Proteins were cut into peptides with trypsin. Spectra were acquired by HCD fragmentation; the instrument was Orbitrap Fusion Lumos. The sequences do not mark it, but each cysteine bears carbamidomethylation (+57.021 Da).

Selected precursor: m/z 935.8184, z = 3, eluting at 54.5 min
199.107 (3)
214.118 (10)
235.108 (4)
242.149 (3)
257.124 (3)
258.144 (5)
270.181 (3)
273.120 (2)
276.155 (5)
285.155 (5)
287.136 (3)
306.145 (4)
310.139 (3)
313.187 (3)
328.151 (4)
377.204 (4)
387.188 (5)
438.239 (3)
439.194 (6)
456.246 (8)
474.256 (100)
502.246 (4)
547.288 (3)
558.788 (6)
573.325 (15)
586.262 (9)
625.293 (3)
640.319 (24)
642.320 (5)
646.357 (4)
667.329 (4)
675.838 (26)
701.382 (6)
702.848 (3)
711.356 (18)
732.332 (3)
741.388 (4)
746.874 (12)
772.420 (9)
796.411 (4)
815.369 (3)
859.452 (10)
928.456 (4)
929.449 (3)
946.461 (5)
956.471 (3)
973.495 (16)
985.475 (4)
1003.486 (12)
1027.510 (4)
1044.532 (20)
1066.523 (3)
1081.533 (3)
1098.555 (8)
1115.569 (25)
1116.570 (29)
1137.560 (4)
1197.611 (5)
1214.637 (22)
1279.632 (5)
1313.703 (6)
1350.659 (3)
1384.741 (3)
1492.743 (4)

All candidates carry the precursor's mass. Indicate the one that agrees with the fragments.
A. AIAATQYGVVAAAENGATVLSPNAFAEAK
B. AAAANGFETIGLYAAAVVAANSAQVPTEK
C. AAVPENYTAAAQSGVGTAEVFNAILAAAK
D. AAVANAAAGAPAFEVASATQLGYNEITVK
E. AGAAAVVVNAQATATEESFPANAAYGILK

Final answer: B, AAAANGFETIGLYAAAVVAANSAQVPTEK. Totals of matched b and y ions: 0 for A, 22 for B, 1 for C, 2 for D and 0 for E.

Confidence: near certain, 99%
Explained peaks: [(276.16, "y2"), (377.20, "y3"), (474.26, "y4"), (573.33, "y5"), (701.38, "y6"), (772.42, "y7"), (859.45, "y8"), (973.50, "y9"), (1044.53, "y10"), (1115.57, "y11"), (1214.64, "y12"), (1313.70, "y13"), (1384.74, "y14"), (214.12, "b3"), (285.16, "b4"), (732.33, "b8"), (946.46, "b10"), (1003.49, "b11"), (1116.57, "b12"), (1279.63, "b13"), (1350.66, "b14"), (1492.74, "b16"), (258.14, "y2-H2O"), (456.25, "y4-H2O"), (956.47, "y9-NH3"), (1027.51, "y10-NH3"), (1197.61, "y12-NH3"), (439.19, "b6-NH3"), (586.26, "b7-NH3"), (815.37, "b9-H2O"), (928.46, "b10-H2O"), (985.48, "b11-H2O"), (1098.56, "b12-H2O"), (199.11, "int(PT)"), (235.11, "int(YA)"), (242.15, "int(AAV)"), (257.12, "int(AAN)"), (270.18, "int(AVV)"), (273.12, "int(ANS)"), (287.14, "int(SAQ)"), (306.15, "int(YAA)"), (310.14, "int(PTE-H2O)"), (313.19, "int(AAAV)"), (328.15, "int(PTE)")]